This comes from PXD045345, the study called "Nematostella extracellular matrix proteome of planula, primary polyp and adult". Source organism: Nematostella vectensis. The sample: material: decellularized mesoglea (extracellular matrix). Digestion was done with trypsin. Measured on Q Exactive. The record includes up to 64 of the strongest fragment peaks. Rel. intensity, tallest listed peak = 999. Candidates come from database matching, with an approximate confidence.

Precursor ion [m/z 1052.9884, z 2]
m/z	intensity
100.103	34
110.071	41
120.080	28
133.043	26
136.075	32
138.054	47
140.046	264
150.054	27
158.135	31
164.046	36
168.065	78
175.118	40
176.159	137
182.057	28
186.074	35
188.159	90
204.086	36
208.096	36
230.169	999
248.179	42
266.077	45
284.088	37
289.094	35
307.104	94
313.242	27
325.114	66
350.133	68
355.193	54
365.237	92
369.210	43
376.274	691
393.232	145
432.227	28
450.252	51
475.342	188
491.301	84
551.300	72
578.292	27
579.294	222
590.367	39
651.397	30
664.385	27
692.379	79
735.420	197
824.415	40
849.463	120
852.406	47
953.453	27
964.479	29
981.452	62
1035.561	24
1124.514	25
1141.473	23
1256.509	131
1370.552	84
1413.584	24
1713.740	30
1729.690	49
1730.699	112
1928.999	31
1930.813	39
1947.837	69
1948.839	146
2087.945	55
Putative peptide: (+229.16)-YGELC(+57.02)EC(+57.02)DNPFDK(+229.16)
Match confidence: very high
PTMs: a TMT 6/10/11-plex tag on the N-terminus, carbamidomethylation on C5, carbamidomethylation on C7 and a TMT 6/10/11-plex tag on K13
Theoretical neutral mass: 2103.9647 Da
Backbone bonds with an ion: 11 of 12
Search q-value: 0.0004
Protein: Integrin beta (NEMVEDRAFT_v1g91193, A7RRW0)
Taxon: Nematostella vectensis
Stretches of unproven order: P10-F11
Interpreted peaks: 230.169 -> intact tag, 376.274 -> y1, 579.294 -> b3, 735.420 -> y4, 393.232 -> b1, 1256.509 -> b8, 849.463 -> y5, 365.237 -> a1, 491.301 -> y2, 1370.552 -> b9, 692.379 -> b4, 551.300 -> a3, 981.452 -> b6, 450.252 -> b2, 1729.690 -> b12, 852.406 -> b5, 824.415 -> a5, 136.075 -> imm Y, 964.479 -> y6, 120.080 -> imm F, 664.385 -> a4, 953.453 -> a6, 133.043 -> imm C(cam), 1124.514 -> y7, 1413.584 -> y9, 1141.473 -> b7